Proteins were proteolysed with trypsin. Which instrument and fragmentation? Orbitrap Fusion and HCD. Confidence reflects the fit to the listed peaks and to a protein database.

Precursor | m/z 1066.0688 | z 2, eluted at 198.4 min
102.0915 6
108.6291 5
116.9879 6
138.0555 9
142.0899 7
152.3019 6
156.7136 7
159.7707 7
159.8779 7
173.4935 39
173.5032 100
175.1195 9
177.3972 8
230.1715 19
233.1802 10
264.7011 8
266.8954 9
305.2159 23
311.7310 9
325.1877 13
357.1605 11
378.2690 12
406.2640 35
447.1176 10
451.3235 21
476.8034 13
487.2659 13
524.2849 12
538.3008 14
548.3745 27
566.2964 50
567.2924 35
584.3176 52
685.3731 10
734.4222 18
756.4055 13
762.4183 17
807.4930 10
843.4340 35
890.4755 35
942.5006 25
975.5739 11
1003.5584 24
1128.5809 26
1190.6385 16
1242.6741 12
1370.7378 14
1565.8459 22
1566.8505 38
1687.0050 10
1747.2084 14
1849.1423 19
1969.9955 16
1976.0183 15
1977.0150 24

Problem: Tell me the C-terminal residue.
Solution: R (arginine).

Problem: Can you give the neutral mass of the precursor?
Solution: Computed: 2130.123 Da. Method: (m/z − 1.00728) × 2.

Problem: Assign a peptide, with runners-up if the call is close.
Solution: [TMTpro]-TC[Carbamidomethyl]PVQLWVSATPPAGSR, probability 99%

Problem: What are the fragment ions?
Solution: y1 = 175.1195; tag ion = 305.2159; int. PVQ = 325.1877; int. C[Carbamidomethyl]PV = 357.1605; a1 = 378.2690; b1 = 406.2640; y5 = 487.2659; a2 = 538.3008; b2 = 566.2964; y6-NH3 = 567.2924; y6 = 584.3176; y7 = 685.3731; a4 = 734.4222; y8 = 756.4055; b4 = 762.4183; y9 = 843.4340; b5 = 890.4755; y10 = 942.5006; b6 = 1003.5584; y11 = 1128.5809; y15 = 1565.8459; y15 iso1 = 1566.8505

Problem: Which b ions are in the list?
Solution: b1, b2, b4, b5 and b6.

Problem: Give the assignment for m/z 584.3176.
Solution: m/z: 584.3176 | Ion: y6 | Description: the last 6 residues (PPAGSR), charge 1+